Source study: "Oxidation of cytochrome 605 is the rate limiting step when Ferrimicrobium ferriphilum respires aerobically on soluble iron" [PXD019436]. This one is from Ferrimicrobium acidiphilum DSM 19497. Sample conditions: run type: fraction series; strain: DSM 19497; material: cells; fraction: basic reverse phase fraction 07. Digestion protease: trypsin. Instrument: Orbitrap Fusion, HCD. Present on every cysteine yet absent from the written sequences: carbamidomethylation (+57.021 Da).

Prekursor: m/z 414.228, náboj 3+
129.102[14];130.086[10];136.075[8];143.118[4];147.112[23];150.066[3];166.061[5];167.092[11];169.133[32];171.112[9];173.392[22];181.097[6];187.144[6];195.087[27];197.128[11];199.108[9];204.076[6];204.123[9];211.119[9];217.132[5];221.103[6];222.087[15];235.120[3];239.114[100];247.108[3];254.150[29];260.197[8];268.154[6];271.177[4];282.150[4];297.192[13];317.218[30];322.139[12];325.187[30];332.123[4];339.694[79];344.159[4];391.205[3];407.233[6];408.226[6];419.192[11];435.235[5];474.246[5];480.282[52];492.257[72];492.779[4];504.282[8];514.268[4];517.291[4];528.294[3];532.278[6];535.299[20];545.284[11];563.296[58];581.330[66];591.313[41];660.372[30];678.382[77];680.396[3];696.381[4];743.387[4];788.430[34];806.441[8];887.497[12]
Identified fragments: y1 +K 147.11 | y2 +L 260.20 | y3 +G 317.22 | y4 +Y 480.28 | y5 +T 581.33 | y6 +P 678.38 | y6++ 339.69 | y8 +GA 806.44 | b2 +TH 239.11 | b4 +PV 435.24 | b5 +G 492.26 | b6 +A 563.30 | b6++ 282.15 | y1-H2O 129.10 | y1-NH3 130.09 | y6-H2O 660.37 | y8-H2O 788.43 | y9-H2O 887.50 | y10-H2O++ 492.78 | b2-H2O 221.10 | b5-H2O 474.25 | b6-H2O 545.28 | b8-H2O 743.39 | a2 211.12 | a6 535.30 | precursor-H2O+++ 408.23 | int. GL-CO 143.12 | int. PV-CO 169.13 | int. GL 171.11 | int. PT-H2O 181.10 | int. PV 197.13 | int. PT 199.11 | int. HP 235.12 | int. PVG 254.15 | int. TYG 322.14 | int. PVGA 325.19 | int. PTYG 419.19 | int. PTYGL 532.28 | Imm-Y 136.08
Suggested sequence: THPVGAPTYGLK
Estimated probability: 99%
Lower-ranked matches: none
Modifications: none
Molecular formula: C57H89N15O16
Theoretical neutral mass: 1239.6612 Da
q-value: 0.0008
Protein: Penicillin-binding protein PbpB (pbpB1, A0A0D8FXR8)
Residues: 629-640
Measured neutral mass: 1239.662 Da